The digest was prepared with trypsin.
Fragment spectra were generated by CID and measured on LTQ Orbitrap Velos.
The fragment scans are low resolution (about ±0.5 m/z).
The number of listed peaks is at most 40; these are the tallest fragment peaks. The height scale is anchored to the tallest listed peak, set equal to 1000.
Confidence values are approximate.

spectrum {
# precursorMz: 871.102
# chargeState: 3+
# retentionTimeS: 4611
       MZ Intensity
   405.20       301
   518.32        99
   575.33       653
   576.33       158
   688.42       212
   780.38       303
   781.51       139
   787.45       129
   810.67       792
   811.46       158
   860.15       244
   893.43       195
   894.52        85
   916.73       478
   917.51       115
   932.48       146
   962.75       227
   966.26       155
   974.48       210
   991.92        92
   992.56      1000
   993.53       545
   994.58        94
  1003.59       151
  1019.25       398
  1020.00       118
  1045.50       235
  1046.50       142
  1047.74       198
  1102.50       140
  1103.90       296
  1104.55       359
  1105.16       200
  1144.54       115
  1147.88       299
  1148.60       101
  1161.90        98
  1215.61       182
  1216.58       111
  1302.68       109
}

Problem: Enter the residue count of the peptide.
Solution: Its length is 25 residues.

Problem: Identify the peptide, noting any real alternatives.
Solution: ASMYDLVLVGEEGLMSEVIGISGNK
Match confidence: almost certain

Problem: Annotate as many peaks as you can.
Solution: 405.20 y4; 518.32 y5; 575.33 y6; 576.33 y6 M+1; 688.42 y7; 780.38 b7; 781.51 b7 M+1; 787.45 y8; 810.67 y16^2; 860.15 y17^2; 893.43 b8; 894.52 b8 M+1; 916.73 y18^2; 962.75 b18^2; 966.26 y19^2; 974.48 b9-H2O; 992.56 b9; 993.53 b9 M+1; 1003.59 y10; 1019.25 b19^2; 1047.74 b20^2; 1104.55 b21^2; 1147.88 b22^2; 1161.90 y22^2

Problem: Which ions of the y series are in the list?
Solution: y4, y5, y6, y7, y8, y10, y16, y17, y18, y19 and y22.